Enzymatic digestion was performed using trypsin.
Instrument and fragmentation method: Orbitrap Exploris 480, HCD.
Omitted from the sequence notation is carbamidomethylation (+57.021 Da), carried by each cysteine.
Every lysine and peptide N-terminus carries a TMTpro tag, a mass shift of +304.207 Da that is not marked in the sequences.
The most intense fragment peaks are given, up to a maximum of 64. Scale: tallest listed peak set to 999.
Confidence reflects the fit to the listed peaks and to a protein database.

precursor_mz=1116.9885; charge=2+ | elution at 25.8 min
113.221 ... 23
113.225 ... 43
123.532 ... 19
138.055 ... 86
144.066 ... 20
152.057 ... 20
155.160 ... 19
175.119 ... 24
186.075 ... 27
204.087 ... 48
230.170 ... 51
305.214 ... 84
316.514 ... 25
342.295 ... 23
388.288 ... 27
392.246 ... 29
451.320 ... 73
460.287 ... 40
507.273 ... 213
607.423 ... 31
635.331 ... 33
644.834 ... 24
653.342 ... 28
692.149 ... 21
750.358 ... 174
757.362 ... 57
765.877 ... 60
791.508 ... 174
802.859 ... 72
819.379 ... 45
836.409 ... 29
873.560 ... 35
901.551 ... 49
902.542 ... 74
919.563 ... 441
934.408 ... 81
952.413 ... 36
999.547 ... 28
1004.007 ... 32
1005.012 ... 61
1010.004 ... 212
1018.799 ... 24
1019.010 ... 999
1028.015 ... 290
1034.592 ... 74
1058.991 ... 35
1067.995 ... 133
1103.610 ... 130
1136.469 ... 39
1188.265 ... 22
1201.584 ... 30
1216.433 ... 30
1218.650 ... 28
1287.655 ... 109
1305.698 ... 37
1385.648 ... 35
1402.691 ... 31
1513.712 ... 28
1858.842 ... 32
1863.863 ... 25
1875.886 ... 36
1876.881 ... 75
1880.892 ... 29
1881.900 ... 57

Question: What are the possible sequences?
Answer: SDQDS[Phospho]DS[Phospho]DQPSRK
Match confidence: near certain

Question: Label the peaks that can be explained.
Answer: 451.32 [y1], 607.42 [y2], 791.51 [y4], 919.56 [y5], 1034.59 [y6], 1201.58 [y7], 392.25 [b1], 507.27 [b2], 635.33 [b3], 750.36 [b4], 901.55 [y5-H2O], 902.54 [y5-NH3], 1103.61 [y7-H3PO4], 1385.65 [y9-H3PO4], 819.38 [b5-H3PO4], 934.41 [b6-H3PO4], 1216.43 [b8-H3PO4], 1068.00 [parent-H3PO4(2+)], 305.21 [whole tag]

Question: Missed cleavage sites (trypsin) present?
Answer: 1 (after R12).